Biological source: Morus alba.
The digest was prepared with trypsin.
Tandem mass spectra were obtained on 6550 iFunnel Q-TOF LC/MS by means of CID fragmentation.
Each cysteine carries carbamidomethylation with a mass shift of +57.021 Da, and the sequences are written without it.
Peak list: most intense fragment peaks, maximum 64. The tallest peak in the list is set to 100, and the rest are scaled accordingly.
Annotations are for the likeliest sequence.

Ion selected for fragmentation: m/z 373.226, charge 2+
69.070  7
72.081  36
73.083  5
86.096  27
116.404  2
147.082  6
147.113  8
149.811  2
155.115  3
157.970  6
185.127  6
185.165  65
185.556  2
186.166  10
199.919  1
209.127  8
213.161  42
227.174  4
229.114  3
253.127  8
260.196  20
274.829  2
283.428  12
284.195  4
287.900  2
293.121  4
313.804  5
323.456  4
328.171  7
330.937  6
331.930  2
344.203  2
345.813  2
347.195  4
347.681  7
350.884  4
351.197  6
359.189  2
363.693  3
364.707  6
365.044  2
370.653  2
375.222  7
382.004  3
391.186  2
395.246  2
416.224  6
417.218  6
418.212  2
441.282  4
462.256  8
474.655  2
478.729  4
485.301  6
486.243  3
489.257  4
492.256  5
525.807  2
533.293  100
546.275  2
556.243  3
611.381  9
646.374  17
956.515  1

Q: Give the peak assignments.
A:
m/z 147.113: y(1)
m/z 260.196: y(2)
m/z 375.222: y(3)
m/z 462.256: y(4)
m/z 533.293: y(5)
m/z 646.374: y(6)
m/z 213.161: b(2)
m/z 284.195: b(3)
m/z 185.165: a(2)
m/z 364.707: precursor-NH3^2
m/z 185.127: IA internal
m/z 72.081: Imm-V
m/z 86.096: Imm-L/I
m/z 73.083: Imm-V M+1
m/z 186.166: a(2) M+1

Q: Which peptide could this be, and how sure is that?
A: VIASDIK 99%